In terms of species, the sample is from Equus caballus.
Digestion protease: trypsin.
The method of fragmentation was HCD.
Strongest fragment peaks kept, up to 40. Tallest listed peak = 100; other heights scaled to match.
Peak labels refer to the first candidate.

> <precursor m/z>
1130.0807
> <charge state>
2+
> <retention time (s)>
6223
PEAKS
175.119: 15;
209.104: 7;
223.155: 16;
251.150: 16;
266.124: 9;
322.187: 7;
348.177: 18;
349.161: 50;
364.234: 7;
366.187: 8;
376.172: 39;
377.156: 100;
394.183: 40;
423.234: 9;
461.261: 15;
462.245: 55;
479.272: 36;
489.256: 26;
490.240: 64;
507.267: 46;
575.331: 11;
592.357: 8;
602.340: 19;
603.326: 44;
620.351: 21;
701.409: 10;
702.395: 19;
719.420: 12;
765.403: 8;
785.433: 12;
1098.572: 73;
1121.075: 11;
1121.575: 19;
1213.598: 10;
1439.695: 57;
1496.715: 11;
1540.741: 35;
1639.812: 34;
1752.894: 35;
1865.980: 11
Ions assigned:
mz,ion
377.156,b4-NH3
1098.572,y9
490.240,b5-NH3
1439.695,y12
507.267,b5
603.326,b6-NH3
394.183,b4
376.172,b4-H2O
479.272,a5
1752.894,y15
1540.741,y13
1639.812,y14
489.256,b5-H2O
620.351,b6
1121.575,parent-NH3++
702.395,b7-NH3
602.340,b6-H2O
223.155,internal HI-CO
251.150,internal HI
175.119,y1
719.420,b7
1121.075,parent-H2O++
1865.980,y16
1213.598,y10
701.409,b7-H2O
266.124,internal GAH
423.234,y3
765.403,y6
592.357,a6
366.187,a4
322.187,internal AHI
209.104,internal AH
364.234,internal HII
Putative peptide: QGAHIIVTPEDGIYGWVFTR
Match probability: 99%
Also possible: -
Modified residues: none; Monoisotopic mass: 2258.1484 Da; Precursor mass error: -0.7 ppm; Matched intensity: 83%; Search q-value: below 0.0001; Precursor neutral mass: 2258.147 Da; Stretches of unproven order: Q1-H4, P9-E10, G12-Y14, G15-V17, F18-T19